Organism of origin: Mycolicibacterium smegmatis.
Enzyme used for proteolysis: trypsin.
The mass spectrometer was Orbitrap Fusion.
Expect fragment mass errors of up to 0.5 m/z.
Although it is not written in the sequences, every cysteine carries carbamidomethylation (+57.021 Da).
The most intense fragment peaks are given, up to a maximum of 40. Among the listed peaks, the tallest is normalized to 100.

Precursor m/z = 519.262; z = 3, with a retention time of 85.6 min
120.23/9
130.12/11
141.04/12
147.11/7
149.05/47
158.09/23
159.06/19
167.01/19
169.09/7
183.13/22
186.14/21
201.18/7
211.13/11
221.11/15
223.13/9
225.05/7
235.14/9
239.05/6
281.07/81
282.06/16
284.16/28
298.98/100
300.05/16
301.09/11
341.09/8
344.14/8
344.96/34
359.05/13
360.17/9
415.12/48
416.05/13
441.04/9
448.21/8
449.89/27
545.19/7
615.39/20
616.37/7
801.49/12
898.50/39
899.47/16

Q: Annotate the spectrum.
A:
- 147.11: y1
- 284.16: y2
- 415.12: y3
- 615.39: y5
- 801.49: y6
- 898.50: y7
- 449.89: y7^2
- 186.14: b2
- 448.21: b4
- 545.19: b5
- 130.12: y1-NH3
- 169.09: b2-NH3
- 158.09: a2
- 120.23: immonium F
- 416.05: y3 isotope
- 616.37: y5 isotope
- 899.47: y7 isotope

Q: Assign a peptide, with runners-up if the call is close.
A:
  NADFPLPWSIMHK | 99%

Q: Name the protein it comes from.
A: Alpha/beta-fold C-C bond hydrolase (MSMEI_2827, I7G7R3), residues 223 to 235; number of other genes with the same peptide: 1.